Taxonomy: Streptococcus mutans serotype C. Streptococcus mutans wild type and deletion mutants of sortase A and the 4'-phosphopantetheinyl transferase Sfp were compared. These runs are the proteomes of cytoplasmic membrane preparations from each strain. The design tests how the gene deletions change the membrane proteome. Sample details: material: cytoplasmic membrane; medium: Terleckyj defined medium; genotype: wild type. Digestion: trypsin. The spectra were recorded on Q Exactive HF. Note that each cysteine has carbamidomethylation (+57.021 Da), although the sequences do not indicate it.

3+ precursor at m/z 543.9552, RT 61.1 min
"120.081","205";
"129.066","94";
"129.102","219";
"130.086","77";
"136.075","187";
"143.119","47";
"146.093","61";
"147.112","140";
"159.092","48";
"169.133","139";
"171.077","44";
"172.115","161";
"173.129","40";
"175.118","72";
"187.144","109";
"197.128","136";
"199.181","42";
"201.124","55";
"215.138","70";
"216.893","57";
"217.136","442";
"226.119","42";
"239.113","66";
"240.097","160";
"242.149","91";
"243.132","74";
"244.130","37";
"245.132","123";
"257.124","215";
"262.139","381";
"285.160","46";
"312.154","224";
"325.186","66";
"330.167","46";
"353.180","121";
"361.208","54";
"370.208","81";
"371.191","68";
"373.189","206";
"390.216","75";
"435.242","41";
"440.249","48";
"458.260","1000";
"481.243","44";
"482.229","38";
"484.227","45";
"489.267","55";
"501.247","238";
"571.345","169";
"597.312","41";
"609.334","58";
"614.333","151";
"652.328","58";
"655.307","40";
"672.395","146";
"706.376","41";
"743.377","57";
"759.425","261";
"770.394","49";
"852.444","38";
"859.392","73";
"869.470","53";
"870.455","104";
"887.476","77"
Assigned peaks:
- y1 +K, 147.112
- y2 +D, 262.139
- y3 +V, 361.208
- y4 +P, 458.260
- y5 +L, 571.345
- y6 +T, 672.395
- y7 +S, 759.425
- y8 +Q, 887.476
- b2 +MI, 245.132
- b3 +Q, 373.189
- b4 +Q, 501.247
- b5 +L, 614.333
- b6 +E, 743.377
- y1-H2O, 129.102
- y1-NH3, 130.086
- y2-H2O, 244.130
- y4-H2O, 440.249
- y8-H2O, 869.470
- y8-NH3, 870.455
- y8-H2O(2+), 435.242
- b4-NH3, 484.227
- b5-NH3, 597.312
- a2, 217.136
- internal PV-CO, 169.133
- internal TL-CO, 187.144
- internal PV, 197.128
- internal TL, 215.138
- internal IQ, 242.149
- internal LE, 243.132
- internal QQ, 257.124
- internal PVD, 312.154
- internal QLE-H2O, 353.180
- internal IQQ, 370.208
- internal QLE, 371.191
Ranking:
  MIQQLEQSTLPVDK	very high
Modifications: none | Chemical formula: C70H120N18O24S | Precursor mass error: -0.4 ppm | Cleavages seen: 12 of 13 | From protein: Aspartate-semialdehyde dehydrogenase (asd, P10539) | Position in protein: 18-31 | Protein's organism: Streptococcus mutans | Neutral mass: 1628.844 Da | Order not shown by the fragments: M1-I2